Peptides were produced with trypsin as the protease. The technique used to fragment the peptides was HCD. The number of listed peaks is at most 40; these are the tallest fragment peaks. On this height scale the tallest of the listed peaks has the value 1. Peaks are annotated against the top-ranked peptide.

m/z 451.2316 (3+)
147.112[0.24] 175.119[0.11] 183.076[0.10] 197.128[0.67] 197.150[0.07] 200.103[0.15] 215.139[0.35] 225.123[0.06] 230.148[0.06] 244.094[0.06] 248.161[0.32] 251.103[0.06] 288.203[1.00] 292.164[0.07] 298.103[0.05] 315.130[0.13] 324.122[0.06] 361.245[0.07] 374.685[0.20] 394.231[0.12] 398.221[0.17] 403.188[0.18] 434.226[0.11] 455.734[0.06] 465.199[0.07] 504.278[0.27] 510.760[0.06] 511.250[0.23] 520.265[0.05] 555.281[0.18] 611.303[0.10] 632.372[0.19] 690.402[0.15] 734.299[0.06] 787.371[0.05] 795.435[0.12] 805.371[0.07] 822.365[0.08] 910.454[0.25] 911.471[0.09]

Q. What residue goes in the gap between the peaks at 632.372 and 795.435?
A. Between the peaks lies a gap of 163.063, matching tyrosine (Y), for which the residue mass is 163.063.

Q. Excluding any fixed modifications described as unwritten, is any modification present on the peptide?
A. None to report.

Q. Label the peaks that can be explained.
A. 175.119 is y1, 200.103 is internal AQ, 215.139 is a2, 225.123 is b2-H2O, 230.148 is internal KT, 244.094 is internal QD, 288.203 is y2, 292.164 is internal YK, 315.130 is internal AQD, 398.221 is y6(2+), 455.734 is y7(2+), 504.278 is y4, 510.760 is y8-H2O(2+), 511.250 is y8-NH3(2+), 555.281 is y9(2+), 632.372 is y5, 795.435 is y6, 910.454 is y7

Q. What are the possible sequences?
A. EIAQDYKTDLR
Assignment confidence: 99%